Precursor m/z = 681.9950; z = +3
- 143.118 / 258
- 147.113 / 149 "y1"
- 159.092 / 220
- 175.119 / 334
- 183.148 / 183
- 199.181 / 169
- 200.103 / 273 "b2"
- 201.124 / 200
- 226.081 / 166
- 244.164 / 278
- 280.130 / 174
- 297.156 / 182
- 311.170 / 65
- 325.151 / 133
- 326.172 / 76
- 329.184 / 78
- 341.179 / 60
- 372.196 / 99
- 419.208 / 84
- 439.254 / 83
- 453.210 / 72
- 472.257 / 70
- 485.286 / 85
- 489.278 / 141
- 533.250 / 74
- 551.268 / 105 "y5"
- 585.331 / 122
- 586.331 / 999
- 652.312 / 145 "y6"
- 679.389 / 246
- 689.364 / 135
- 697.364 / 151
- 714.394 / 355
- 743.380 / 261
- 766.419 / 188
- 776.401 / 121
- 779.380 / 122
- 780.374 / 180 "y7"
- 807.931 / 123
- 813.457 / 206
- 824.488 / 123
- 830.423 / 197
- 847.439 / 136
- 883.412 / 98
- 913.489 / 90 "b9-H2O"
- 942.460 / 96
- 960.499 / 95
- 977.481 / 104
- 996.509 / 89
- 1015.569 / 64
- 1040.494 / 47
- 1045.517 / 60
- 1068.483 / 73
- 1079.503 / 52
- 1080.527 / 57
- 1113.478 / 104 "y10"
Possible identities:
#1 AQFPFGGLLDSMQTSETSK | highly likely, 90%
PTMs: none | Calculated monoisotopic mass: 2042.9619 Da | Error: +0.6 ppm | Explained intensity: 12% | Bonds covered: 6 of 18 | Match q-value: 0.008 | Source protein: Sal-like protein 3 (Sall3, Q62255) | Location: 658-676 | Neutral mass: 2042.963 Da | Residues the ladder does not order: A1-Q2, F3-L9, D10-M12, S15-S18

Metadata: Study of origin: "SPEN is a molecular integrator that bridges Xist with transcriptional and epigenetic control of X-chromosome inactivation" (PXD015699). The sample was prepared from Mus musculus. Conditions of this sample: material: nuclear extract; extract: GFP-trap immunoprecipitate. The enzyme used for digestion was trypsin. Spectra from Q Exactive HF-X, fragmentation method HCD.